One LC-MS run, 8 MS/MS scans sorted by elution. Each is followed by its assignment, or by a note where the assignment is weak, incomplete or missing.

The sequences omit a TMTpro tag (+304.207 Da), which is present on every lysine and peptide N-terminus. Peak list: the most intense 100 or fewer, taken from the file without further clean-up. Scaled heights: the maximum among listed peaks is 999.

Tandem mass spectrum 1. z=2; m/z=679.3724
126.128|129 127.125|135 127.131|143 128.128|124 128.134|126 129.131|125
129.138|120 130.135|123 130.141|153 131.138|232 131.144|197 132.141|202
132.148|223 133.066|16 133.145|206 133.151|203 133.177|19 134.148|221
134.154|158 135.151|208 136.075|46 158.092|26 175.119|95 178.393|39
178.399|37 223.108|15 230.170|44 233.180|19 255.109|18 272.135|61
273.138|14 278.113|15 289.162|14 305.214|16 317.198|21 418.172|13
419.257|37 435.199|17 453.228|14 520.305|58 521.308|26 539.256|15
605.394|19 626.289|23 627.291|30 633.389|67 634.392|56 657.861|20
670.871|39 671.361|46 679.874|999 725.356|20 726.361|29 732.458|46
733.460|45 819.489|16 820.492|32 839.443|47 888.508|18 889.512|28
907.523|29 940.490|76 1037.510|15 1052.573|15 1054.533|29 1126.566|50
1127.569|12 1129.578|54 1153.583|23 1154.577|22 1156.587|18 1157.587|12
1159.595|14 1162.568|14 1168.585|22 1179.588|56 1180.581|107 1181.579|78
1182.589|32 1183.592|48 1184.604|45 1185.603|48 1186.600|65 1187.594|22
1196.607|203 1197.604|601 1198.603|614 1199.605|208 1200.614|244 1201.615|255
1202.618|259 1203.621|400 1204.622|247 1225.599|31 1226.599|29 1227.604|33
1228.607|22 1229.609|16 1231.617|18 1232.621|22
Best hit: NTIVSSYNR
Confidence in the match: 0.99
Theoretical neutral mass: 1356.7322 Da; Explained intensity: 40%; Bonds covered: 7 of 8; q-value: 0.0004; Stretches of unproven order: S6-Y7
Ion assignments:
126.128: reporter
127.125: reporter
127.131: reporter
128.128: reporter
128.134: reporter
129.131: reporter
129.138: reporter
130.135: reporter
130.141: reporter
131.138: reporter
131.144: reporter
132.141: reporter
132.148: reporter
133.145: reporter
133.151: reporter
134.148: reporter
134.154: reporter
135.151: reporter
136.075: imm Y
158.092: y1-NH3
175.119: y1
272.135: y2-NH3
273.138: y2-NH3+i
289.162: y2
305.214: tag ion
419.257: b1
435.199: y3-NH3
520.305: b2
521.308: b2+i
539.256: y4
605.394: a3
626.289: y5
633.389: b3
634.392: b3+i
725.356: y6
732.458: b4
819.489: b5
888.508: b6-H2O

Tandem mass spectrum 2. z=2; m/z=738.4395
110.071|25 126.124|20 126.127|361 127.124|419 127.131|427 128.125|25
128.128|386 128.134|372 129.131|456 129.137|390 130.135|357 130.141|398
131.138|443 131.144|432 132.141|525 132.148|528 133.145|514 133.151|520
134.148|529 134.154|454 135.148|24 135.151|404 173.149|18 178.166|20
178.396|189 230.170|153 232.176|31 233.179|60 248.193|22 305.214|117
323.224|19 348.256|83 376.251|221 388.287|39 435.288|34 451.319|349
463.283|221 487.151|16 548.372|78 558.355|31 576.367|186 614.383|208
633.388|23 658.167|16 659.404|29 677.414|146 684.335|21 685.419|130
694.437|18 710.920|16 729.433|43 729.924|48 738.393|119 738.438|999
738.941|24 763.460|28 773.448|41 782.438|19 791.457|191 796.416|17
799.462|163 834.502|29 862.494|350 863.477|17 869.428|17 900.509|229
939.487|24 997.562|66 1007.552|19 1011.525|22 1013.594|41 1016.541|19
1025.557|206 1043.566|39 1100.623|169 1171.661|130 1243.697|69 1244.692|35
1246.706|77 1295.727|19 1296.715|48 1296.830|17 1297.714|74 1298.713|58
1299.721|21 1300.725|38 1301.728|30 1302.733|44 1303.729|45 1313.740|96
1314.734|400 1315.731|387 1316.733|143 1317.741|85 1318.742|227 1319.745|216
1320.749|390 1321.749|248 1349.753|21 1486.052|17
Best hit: ASLTNAYK
Confidence in the match: 0.99
Theoretical neutral mass: 1474.8641 Da; Explained intensity: 76%; Bonds covered: 7 of 7; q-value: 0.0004; Stretches of unproven order: none
Ion assignments:
126.124: reporter
126.127: reporter
127.124: reporter
127.131: reporter
128.125: reporter
128.128: reporter
128.134: reporter
129.131: reporter
129.137: reporter
130.135: reporter
130.141: reporter
131.138: reporter
131.144: reporter
132.141: reporter
132.148: reporter
133.145: reporter
133.151: reporter
134.148: reporter
134.154: reporter
135.148: reporter
135.151: reporter
305.214: tag ion
348.256: a1
376.251: b1
435.288: a2
451.319: y1
463.283: b2
548.372: a3
558.355: b3-H2O
576.367: b3
614.383: y2
659.404: b4-H2O
677.414: b4
685.419: y3
729.433: prec-H2O(2+)
729.924: prec-NH3(2+)
738.438: prec(2+)
738.941: prec(2+)+i
763.460: a5
773.448: b5-H2O
782.438: y4-NH3
791.457: b5
799.462: y4
834.502: a6
862.494: b6
900.509: y5
997.562: a7
1007.552: b7-H2O
1013.594: y6
1025.557: b7
1100.623: y7

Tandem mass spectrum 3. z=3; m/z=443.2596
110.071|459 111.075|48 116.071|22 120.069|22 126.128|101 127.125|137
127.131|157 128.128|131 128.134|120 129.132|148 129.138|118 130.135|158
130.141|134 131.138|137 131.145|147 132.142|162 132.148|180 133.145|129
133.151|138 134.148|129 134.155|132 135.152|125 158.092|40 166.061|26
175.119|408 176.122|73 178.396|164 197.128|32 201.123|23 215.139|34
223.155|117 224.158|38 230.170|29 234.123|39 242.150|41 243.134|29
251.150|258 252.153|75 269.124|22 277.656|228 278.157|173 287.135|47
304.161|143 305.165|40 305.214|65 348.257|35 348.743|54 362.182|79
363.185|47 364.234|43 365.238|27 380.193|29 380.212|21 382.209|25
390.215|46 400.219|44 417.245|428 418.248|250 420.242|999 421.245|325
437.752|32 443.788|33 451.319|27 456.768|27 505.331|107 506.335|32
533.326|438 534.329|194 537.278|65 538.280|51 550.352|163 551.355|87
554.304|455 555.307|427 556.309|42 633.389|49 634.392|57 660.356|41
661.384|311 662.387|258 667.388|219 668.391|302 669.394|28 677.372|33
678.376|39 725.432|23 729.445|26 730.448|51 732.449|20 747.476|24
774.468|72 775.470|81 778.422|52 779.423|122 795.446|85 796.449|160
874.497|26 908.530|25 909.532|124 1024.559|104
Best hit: DIQLHLER
Confidence in the match: 0.99
Theoretical neutral mass: 1326.7580 Da; Explained intensity: 77%; Bonds covered: 7 of 7; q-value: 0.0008; Stretches of unproven order: none
Ion assignments:
110.071: imm H
111.075: imm H+i
126.128: reporter
127.125: reporter
127.131: reporter
128.128: reporter
128.134: reporter
129.132: reporter
129.138: reporter
130.135: reporter
130.141: reporter
131.138: reporter
131.145: reporter
132.142: reporter
132.148: reporter
133.145: reporter
133.151: reporter
134.148: reporter
134.155: reporter
135.152: reporter
158.092: y1-NH3
175.119: y1
176.122: y1+i
215.139: internal LE-CO
223.155: internal LH-CO
224.158: internal LH-CO+i
242.150: internal IQ
243.134: internal LE
251.150: internal LH
252.153: internal LH+i
277.656: y4(2+)
278.157: y4(2+)+i
287.135: y2-NH3
304.161: y2
305.165: y2+i
305.214: tag ion
362.182: internal HLE-H2O
364.234: internal LHL
380.193: internal HLE
400.219: y3-NH3
417.245: y3
418.248: y3+i
420.242: b1
421.245: b1+i
505.331: a2
506.335: a2+i
533.326: b2
534.329: b2+i
537.278: y4-NH3
554.304: y4
633.389: a3
661.384: b3
662.387: b3+i
667.388: y5
774.468: b4
778.422: y6-NH3
795.446: y6
908.530: y7

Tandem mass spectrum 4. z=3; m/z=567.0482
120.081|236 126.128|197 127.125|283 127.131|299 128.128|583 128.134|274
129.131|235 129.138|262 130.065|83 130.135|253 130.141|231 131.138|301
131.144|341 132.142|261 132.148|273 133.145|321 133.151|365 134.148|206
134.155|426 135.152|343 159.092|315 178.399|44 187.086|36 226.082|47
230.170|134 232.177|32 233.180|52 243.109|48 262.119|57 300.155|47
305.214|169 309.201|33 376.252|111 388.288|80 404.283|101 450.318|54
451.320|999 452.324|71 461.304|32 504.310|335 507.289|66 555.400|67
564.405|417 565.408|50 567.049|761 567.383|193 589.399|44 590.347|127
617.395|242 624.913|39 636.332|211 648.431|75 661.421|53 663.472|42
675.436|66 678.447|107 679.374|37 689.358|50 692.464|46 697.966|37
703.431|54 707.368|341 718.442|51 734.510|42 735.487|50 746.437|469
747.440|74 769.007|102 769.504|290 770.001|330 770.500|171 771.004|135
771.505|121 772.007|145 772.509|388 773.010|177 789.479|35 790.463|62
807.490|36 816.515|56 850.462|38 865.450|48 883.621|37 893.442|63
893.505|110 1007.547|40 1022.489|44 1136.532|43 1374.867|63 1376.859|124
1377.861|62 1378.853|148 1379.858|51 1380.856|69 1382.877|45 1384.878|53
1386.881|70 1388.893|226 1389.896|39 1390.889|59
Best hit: VADLIKK
Confidence in the match: 0.98
Theoretical neutral mass: 1698.1225 Da; Explained intensity: 52%; Bonds covered: 5 of 6; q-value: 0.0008; Stretches of unproven order: A2-D3
Ion assignments:
126.128: reporter
127.125: reporter
127.131: reporter
128.128: reporter
128.134: reporter
129.131: reporter
129.138: reporter
130.135: reporter
130.141: reporter
131.138: reporter
131.144: reporter
132.142: reporter
132.148: reporter
133.145: reporter
133.151: reporter
134.148: reporter
134.155: reporter
135.152: reporter
305.214: tag ion
404.283: b1
451.320: y1
452.324: y1+i
555.400: y4(2+)
567.049: prec(3+)
567.383: prec(3+)+i
590.347: b3
624.913: b6(2+)
648.431: y6(2+)
675.436: a4
703.431: b4
816.515: b5
883.621: y2

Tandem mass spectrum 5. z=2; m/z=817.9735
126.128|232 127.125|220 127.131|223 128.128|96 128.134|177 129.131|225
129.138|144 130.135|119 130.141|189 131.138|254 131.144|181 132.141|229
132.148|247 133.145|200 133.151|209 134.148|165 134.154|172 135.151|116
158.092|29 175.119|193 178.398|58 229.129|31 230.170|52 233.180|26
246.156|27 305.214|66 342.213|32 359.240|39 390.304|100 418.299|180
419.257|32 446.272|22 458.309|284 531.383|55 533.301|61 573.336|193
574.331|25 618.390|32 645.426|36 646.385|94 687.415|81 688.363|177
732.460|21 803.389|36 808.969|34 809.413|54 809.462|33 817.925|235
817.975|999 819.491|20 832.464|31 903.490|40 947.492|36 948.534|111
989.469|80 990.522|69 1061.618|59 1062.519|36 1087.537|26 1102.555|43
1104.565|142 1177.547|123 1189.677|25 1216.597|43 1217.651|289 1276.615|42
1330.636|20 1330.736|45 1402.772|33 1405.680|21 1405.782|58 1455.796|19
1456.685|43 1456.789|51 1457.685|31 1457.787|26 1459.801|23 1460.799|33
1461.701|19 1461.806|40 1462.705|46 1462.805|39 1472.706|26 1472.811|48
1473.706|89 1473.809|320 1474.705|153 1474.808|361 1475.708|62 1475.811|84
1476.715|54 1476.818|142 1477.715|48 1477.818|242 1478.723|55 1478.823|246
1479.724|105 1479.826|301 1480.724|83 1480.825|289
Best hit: LLNISIQGSTER
Confidence in the match: 0.60
Could also be: LLNSIIQGSTER (0.10)
Ion assignments, assuming the first:
126.128: reporter
127.125: reporter
127.131: reporter
128.128: reporter
128.134: reporter
129.131: reporter
129.138: reporter
130.135: reporter
130.141: reporter
131.138: reporter
131.144: reporter
132.141: reporter
132.148: reporter
133.145: reporter
133.151: reporter
134.148: reporter
134.154: reporter
135.151: reporter
158.092: y1-NH3
175.119: y1
305.214: tag ion
390.304: a1
418.299: b1
531.383: b2
645.426: b3
808.969: prec-H2O(2+)
817.975: prec(2+)
990.522: y9
1087.537: y10-NH3
1104.565: y10
1217.651: y11

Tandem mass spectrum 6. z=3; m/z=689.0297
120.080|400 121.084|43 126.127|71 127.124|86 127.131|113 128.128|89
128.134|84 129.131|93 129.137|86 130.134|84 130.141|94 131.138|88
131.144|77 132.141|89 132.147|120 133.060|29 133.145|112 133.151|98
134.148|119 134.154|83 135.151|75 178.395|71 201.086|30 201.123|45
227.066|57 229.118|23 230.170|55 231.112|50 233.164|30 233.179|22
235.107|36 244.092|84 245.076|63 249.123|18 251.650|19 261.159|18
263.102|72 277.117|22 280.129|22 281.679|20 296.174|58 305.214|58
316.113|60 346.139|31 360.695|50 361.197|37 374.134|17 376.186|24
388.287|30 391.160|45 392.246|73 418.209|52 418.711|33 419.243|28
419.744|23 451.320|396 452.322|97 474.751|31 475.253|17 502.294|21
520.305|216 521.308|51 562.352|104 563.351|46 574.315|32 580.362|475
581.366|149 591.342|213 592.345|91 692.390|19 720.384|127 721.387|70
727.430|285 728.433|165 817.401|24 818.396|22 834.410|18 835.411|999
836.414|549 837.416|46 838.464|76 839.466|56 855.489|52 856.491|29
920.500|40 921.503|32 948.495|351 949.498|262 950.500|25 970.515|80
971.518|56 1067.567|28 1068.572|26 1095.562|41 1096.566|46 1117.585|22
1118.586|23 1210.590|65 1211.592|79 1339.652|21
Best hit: SQAEDLFDQFEK
Confidence in the match: 0.99
Theoretical neutral mass: 2064.0661 Da; Explained intensity: 93%; Bonds covered: 11 of 11; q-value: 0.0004; Stretches of unproven order: none
Ion assignments:
120.080: imm F
121.084: imm F+i
126.127: reporter
127.124: reporter
127.131: reporter
128.128: reporter
128.134: reporter
129.131: reporter
129.137: reporter
130.134: reporter
130.141: reporter
131.138: reporter
131.144: reporter
132.141: reporter
132.147: reporter
133.145: reporter
133.151: reporter
134.148: reporter
134.154: reporter
135.151: reporter
201.086: internal AE
201.123: internal DL-CO
227.066: internal ED-H2O
229.118: internal DL
233.164: internal LF-CO
235.107: internal FD-CO
244.092: internal DQ
245.076: internal ED
249.123: internal FE-CO
261.159: internal LF
263.102: internal FD
277.117: internal FE
281.679: y2-H2O(2+)
305.214: tag ion
316.113: internal AED
376.186: internal DLF
391.160: internal FDQ
392.246: b1
419.243: y4-H2O(2+)
419.744: y4-H2O(2+)+i
451.320: y1
452.322: y1+i
502.294: b2-H2O
520.305: b2
521.308: b2+i
562.352: y2-H2O
563.351: y2-H2O+i
574.315: b3-NH3
580.362: y2
581.366: y2+i
591.342: b3
592.345: b3+i
692.390: a4
720.384: b4
721.387: b4+i
727.430: y3
728.433: y3+i
817.401: b5-H2O
835.411: b5
836.414: b5+i
837.416: b5+2i
838.464: y4-NH3
839.466: y4-NH3+i
855.489: y4
856.491: y4+i
920.500: a6
921.503: a6+i
948.495: b6
949.498: b6+i
950.500: b6+2i
970.515: y5
971.518: y5+i
1067.567: a7
1068.572: a7+i
1095.562: b7
1096.566: b7+i
1117.585: y6
1118.586: y6+i
1210.590: b8
1211.592: b8+i

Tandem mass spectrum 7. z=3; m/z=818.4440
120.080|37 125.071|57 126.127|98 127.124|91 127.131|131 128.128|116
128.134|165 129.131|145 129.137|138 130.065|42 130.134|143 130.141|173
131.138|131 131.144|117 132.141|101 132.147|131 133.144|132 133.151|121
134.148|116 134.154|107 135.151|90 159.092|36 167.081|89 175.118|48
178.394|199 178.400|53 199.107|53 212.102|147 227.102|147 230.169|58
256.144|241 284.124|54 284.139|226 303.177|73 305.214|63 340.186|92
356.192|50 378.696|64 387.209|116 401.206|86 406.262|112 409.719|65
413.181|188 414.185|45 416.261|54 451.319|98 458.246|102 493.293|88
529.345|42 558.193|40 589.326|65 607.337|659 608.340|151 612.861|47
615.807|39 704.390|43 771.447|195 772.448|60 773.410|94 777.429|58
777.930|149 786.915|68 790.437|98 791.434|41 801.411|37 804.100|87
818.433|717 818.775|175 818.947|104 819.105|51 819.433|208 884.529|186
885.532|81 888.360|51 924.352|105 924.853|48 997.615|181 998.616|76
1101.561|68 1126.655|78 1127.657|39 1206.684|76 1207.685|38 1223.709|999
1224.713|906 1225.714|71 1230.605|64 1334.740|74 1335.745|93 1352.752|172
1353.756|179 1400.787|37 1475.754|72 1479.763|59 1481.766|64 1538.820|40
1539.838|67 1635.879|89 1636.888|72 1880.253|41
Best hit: TSNPNPWEPELLNQLIQR
Confidence in the match: 0.99
Theoretical neutral mass: 2452.3035 Da; Explained intensity: 71%; Bonds covered: 16 of 17; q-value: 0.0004; Stretches of unproven order: N13-Q14
Ion assignments:
126.127: reporter
127.124: reporter
127.131: reporter
128.128: reporter
128.134: reporter
129.131: reporter
129.137: reporter
130.134: reporter
130.141: reporter
131.138: reporter
131.144: reporter
132.141: reporter
132.147: reporter
133.144: reporter
133.151: reporter
134.148: reporter
134.154: reporter
135.151: reporter
159.092: imm W
175.118: y1
199.107: internal EP-CO
212.102: internal NP
227.102: internal EP
256.144: internal PW-CO
284.139: internal PW
303.177: y2
305.214: tag ion
340.186: internal PEL
356.192: internal LNQ
406.262: b1
413.181: internal PWE
414.185: internal PWE+i
416.261: y3
493.293: b2
529.345: y4
589.326: b3-H2O
607.337: b3
608.340: b3+i
704.390: b4
771.447: y6
772.448: y6+i
801.411: b5-NH3
884.529: y7
885.532: y7+i
997.615: y8
998.616: y8+i
1101.561: b7
1126.655: y9
1127.657: y9+i
1206.684: y10-NH3
1207.685: y10-NH3+i
1223.709: y10
1224.713: y10+i
1225.714: y10+2i
1230.605: b8
1334.740: y11-H2O
1335.745: y11-H2O+i
1352.752: y11
1353.756: y11+i
1538.820: y12
1635.879: y13
1636.888: y13+i

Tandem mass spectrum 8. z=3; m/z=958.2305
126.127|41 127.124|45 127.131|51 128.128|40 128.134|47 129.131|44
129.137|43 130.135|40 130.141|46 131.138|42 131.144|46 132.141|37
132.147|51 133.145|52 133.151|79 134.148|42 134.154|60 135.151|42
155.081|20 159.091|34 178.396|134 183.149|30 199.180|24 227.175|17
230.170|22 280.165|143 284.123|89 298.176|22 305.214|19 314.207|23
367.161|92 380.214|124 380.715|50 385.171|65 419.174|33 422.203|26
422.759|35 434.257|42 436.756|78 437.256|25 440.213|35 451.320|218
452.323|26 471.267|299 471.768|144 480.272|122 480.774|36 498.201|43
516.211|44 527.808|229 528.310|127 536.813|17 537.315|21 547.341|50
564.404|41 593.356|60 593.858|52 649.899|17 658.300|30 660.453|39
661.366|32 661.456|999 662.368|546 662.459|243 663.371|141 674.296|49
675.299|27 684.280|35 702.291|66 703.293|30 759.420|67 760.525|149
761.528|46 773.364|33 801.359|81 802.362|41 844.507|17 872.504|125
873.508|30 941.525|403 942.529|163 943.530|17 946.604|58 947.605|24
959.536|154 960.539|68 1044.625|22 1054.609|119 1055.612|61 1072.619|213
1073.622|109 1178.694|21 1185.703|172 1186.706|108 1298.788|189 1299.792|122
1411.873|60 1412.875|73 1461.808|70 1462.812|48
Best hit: ELDPISLILIPGETMWVPIK
Confidence in the match: 0.99
Theoretical neutral mass: 2871.6681 Da; Explained intensity: 72%; Bonds covered: 15 of 19; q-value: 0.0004; Stretches of unproven order: S6-L7, P11-E13, T14-M15
Ion assignments:
126.127: reporter
127.124: reporter
127.131: reporter
128.128: reporter
128.134: reporter
129.131: reporter
129.137: reporter
130.135: reporter
130.141: reporter
131.138: reporter
131.144: reporter
132.141: reporter
132.147: reporter
133.145: reporter
133.151: reporter
134.148: reporter
134.154: reporter
135.151: reporter
155.081: internal PG
159.091: imm W
199.180: internal LI-CO
227.175: internal LI
280.165: internal PIS-H2O
284.123: internal PGE
298.176: internal PIS
305.214: tag ion
314.207: internal ISL
385.171: internal PGET
419.174: internal TMW
434.257: b1
451.320: y1
452.323: y1+i
516.211: internal PGETM
547.341: b2
564.404: y2
661.456: y3
662.368: b3
662.459: y3+i
663.371: b3+i
702.291: internal PGETMW
703.293: internal PGETMW+i
759.420: b4
760.525: y4
761.528: y4+i
844.507: a5
872.504: b5
873.508: b5+i
941.525: b6-H2O
942.529: b6-H2O+i
943.530: b6-H2O+2i
946.604: y5
947.605: y5+i
1044.625: a7
1054.609: b7-H2O
1055.612: b7-H2O+i
1072.619: b7
1073.622: b7+i
1178.694: y7
1185.703: b8
1186.706: b8+i
1298.788: b9
1299.792: b9+i
1411.873: b10
1412.875: b10+i
1461.808: y10
1462.812: y10+i

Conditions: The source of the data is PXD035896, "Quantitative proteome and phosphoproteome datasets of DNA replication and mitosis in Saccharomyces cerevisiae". Sampled organism(s): Saccharomyces cerevisiae. Conditions of this sample: strain: W303; material: cells; genotype: wild type; medium: YEPD (yeast extract, peptone, glucose); method: TMT isobaric labelling. Proteins were subjected to digestion with trypsin. Fragmentation method: HCD.